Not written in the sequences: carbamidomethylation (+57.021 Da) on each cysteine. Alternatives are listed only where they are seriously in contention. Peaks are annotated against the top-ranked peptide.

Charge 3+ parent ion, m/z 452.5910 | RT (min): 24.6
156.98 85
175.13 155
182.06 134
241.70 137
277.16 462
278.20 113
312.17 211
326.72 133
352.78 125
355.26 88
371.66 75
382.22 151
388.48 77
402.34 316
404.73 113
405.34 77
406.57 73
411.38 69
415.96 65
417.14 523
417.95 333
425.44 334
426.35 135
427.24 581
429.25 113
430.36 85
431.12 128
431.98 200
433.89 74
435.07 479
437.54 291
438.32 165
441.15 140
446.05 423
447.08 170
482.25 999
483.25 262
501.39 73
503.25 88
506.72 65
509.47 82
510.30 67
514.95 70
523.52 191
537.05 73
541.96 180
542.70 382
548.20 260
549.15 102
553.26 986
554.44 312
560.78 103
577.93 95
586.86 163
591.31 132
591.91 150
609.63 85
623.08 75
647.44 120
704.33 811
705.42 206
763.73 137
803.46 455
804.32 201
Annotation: 175.13 y1 +R; 312.17 y2 +H; 482.25 y4 +GI; 241.70 y4++; 553.26 y5 +A; 277.16 y5++; 326.72 y6++ +V; 355.26 y7++ +G; 404.73 y8++ +V; 548.20 b4; 647.44 b5 +V; 704.33 b6 +G; 352.78 b6++; 803.46 b7 +V; 402.34 b7++; 591.31 b11++ or y11-H2O++; 483.25 y4 iso1; 549.15 b4 iso1; 554.44 y5 iso1; 705.42 b6 iso1; 804.32 b7 iso1
Sequences that fit: {"RLYDVGVAGIHR": "moderate, 80%", "RIYDVGVAGIHR": "very low, 20%"}
Mass alone cannot separate the I and L versions.

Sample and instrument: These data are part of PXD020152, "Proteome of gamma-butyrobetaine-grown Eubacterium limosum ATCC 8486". Biological source: Eubacterium limosum. The proteins were cleaved with trypsin. Mass spectrometer: Orbitrap Fusion. Expect fragment mass errors of up to 0.5 m/z.